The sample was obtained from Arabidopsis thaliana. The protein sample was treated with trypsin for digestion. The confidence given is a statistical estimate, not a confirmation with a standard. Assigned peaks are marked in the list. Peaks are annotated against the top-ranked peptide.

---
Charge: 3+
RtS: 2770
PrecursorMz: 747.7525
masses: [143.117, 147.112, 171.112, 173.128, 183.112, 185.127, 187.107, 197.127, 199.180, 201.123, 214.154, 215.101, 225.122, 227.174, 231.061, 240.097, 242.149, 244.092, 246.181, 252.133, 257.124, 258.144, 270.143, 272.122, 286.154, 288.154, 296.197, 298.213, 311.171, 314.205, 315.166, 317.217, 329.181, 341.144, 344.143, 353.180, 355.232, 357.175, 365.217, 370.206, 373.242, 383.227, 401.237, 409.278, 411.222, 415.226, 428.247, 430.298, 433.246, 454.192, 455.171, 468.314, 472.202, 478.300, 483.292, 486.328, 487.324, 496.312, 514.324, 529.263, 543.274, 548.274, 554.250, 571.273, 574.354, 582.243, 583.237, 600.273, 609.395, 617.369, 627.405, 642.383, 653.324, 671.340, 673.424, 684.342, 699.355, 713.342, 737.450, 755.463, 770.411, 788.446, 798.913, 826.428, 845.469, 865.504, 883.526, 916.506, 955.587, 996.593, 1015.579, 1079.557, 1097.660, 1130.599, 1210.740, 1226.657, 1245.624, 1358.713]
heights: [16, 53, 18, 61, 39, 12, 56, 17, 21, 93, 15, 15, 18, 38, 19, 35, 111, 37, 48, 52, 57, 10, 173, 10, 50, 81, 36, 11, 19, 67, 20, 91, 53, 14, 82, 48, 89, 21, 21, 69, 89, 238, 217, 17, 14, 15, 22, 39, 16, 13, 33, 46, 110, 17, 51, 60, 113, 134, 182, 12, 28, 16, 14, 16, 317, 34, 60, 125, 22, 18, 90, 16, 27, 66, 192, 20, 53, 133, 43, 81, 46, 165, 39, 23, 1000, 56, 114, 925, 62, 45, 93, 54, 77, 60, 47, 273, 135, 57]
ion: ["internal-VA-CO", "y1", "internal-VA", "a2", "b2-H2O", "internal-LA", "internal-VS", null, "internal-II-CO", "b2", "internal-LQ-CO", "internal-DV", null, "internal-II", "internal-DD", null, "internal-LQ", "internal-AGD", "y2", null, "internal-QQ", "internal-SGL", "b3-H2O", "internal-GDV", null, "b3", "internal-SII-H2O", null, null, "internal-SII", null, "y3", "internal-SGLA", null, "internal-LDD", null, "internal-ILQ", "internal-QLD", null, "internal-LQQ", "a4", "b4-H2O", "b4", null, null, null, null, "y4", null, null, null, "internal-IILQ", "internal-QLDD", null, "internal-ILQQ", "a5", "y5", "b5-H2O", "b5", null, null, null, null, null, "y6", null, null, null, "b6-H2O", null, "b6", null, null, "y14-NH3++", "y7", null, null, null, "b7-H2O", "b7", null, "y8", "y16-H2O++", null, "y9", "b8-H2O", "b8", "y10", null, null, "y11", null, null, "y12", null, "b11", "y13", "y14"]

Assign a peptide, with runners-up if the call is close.
LSSIILQQLDDVAGDVSGLAVK (confidence 0.99)

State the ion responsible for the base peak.
m/z 845.469 is y9: the last 9 residues (GDVSGLAVK), charge 1+.

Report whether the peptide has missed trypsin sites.
Missed sites: 0.

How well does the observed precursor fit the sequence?
Calculation gives m/z 747.7494, hence an error of +4.1 ppm.